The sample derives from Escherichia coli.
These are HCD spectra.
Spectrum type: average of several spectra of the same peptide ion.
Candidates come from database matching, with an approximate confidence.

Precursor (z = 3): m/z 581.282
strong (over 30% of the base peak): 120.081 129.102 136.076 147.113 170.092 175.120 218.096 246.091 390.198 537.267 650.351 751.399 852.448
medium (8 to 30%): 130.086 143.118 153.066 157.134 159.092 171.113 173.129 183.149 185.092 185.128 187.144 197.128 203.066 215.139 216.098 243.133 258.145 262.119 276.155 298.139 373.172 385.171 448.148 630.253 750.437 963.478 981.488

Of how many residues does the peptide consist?
The peptide has 15 residues.

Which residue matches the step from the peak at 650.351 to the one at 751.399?
The step is 101.048; threonine (T) has residue mass 101.048 and matches it.

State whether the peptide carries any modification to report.
Modifications to report: none.

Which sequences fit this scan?
#1 NMSDLSLETTLFNEK, 0.99

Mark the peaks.
120.081 -> Imm-F | 129.102 -> y1-H2O | 130.086 -> y1-NH3 | 147.113 -> y1 | 187.144 -> int TL-CO | 197.128 -> int TL-H2O | 203.066 -> int SD | 215.139 -> int TL | 218.096 -> a2 | 243.133 -> int LE | 246.091 -> b2 | 258.145 -> y2-H2O | 262.119 -> int FN | 276.155 -> y2 | 373.172 -> y3-NH3 | 390.198 -> y3 | 448.148 -> b4 | 537.267 -> y4 | 630.253 -> b6-H2O | 650.351 -> y5 | 751.399 -> y6 | 852.448 -> y7 | 963.478 -> y8-H2O | 981.488 -> y8